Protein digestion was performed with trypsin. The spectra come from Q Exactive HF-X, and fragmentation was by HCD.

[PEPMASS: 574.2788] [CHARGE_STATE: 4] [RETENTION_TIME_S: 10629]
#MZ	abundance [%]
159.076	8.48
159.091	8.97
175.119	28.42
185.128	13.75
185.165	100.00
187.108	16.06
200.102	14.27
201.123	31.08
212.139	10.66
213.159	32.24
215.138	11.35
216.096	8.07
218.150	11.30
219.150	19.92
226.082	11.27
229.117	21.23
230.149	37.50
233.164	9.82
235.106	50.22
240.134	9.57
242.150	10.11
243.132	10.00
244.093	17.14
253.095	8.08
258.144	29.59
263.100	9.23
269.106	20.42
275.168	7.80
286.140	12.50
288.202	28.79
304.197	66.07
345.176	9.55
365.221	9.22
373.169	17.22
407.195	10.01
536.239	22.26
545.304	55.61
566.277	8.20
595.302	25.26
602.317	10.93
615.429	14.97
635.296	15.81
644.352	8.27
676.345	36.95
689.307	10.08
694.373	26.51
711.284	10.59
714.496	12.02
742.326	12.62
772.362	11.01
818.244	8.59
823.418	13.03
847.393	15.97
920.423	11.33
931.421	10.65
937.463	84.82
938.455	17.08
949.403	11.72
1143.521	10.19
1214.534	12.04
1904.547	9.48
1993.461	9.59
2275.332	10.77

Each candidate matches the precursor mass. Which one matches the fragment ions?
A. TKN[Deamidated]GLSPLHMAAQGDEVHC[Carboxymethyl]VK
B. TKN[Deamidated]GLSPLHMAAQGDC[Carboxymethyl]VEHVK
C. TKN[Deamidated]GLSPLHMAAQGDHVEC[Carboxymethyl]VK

C, namely TKN[Deamidated]GLSPLHMAAQGDHVEC[Carboxymethyl]VK.

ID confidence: 98%
Marked peaks: 407.195 y3, 536.239 y4, 635.296 y5, 772.362 y6, 1143.521 y10, 1214.534 y11, 230.149 b2, 345.176 b3, 258.144 b5++, 602.317 b6, 938.455 y17-NH3++, 212.139 b2-H2O